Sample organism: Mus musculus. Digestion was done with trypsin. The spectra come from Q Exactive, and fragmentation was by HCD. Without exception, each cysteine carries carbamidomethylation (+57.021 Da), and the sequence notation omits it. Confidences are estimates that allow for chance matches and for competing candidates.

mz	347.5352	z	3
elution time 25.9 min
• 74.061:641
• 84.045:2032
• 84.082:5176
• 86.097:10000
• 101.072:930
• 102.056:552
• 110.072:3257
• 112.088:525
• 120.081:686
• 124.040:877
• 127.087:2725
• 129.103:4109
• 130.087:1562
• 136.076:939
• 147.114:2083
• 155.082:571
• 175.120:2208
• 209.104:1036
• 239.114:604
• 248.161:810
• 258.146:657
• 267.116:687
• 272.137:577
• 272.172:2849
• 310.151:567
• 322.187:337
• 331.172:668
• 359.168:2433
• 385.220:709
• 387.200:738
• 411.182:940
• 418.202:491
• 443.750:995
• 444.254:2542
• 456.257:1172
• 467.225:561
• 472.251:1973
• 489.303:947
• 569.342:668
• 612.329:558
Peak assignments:
y(1) 147.11
y(1)²⁺ 74.06
y(2) 248.16
y(3) 385.22
y(4) 456.26
y(5) 569.34
b(2) 272.14
b(3) 359.17
b(4) 472.25
y(1)-H2O 129.10
y(1)-NH3 130.09
a(3) 331.17
a(4) 444.25
AH internal 209.10
HT internal 239.11
AHT internal 310.15
LAH internal 322.19
imm(K-NH3) 84.08
imm(L/I) 86.10
imm(H) 110.07
imm(R-NH3) 112.09
Peptide call: RDSILAHTK - 99%
Mods: none; Matched intensity: 66%; Backbone bonds with an ion: 7 of 8; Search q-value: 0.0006; Species: Mus musculus; Neutral mass: 1039.584 Da